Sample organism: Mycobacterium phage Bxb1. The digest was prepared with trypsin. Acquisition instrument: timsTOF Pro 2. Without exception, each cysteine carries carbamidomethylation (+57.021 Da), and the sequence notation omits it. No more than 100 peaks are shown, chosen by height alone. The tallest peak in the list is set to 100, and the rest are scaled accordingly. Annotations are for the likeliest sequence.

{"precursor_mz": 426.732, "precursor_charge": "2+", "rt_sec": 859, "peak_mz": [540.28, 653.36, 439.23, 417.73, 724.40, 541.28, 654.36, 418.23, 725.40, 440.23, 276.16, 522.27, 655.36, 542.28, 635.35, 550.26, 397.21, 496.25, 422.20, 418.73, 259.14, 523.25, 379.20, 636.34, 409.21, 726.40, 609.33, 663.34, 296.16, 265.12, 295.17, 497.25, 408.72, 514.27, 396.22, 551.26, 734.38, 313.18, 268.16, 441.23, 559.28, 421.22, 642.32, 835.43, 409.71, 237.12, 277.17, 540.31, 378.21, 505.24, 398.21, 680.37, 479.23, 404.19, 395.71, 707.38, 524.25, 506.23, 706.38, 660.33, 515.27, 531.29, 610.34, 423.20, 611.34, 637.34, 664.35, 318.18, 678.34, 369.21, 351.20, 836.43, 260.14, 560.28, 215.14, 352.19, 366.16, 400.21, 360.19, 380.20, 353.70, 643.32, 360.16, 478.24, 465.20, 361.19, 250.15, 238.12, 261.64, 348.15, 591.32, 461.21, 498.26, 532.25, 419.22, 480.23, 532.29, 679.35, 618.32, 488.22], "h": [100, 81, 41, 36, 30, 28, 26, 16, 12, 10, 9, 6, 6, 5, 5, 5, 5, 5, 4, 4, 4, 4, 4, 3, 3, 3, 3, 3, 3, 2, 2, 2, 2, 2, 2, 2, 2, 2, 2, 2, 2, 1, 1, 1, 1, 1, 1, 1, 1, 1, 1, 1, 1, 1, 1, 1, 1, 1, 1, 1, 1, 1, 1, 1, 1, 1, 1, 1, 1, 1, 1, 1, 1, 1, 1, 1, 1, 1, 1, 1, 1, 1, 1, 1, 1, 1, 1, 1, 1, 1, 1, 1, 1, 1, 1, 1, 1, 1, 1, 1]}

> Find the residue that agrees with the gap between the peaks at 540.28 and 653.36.
The difference is 113.08, which corresponds to leucine or isoleucine (L/I), residue mass 113.08.

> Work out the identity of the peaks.
- 540.28: y4
- 653.36: y5
- 439.23: y3
- 417.73: parent-H2O^2
- 724.40: y6
- 541.28: y4 iso1
- 654.36: y5 iso1
- 418.23: parent-H2O^2 iso1
- 725.40: y6 iso1
- 440.23: y3 iso1
- 276.16: y2
- 522.27: y4-H2O
- 655.36: y5 iso2
- 542.28: y4 iso2
- 635.35: y5-H2O
- 397.21: b4-NH3
- 422.20: y3-NH3
- 418.73: parent-H2O^2 iso2
- 259.14: y2-NH3
- 523.25: y4-NH3
- 726.40: y6 iso2
- 296.16: b3-NH3
- 265.12: int. TY
- 295.17: b3-H2O
- 396.22: b4-H2O
- 313.18: b3
- 441.23: y3 iso2
- 559.28: b5-H2O
- 421.22: y3-H2O
- 237.12: int. TY-CO
- 277.17: y2 iso1
- 398.21: b4-NH3 iso1
- 524.25: y4-NH3 iso1
- 706.38: y6-H2O
- 660.33: b6-H2O
- 423.20: y3-NH3 iso1
- 318.18: y5-H2O^2
- 678.34: b6
- 260.14: y2-NH3 iso1
- 560.28: b5-H2O iso1
- 215.14: int. LT
- 366.16: int. TYT
- 353.70: y6-H2O^2
- 238.12: int. TY-CO iso1
- 261.64: y4-H2O^2
- 348.15: int. TYT-H2O
- 679.35: b6 iso1

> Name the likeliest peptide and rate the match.
QALTYTR [secure]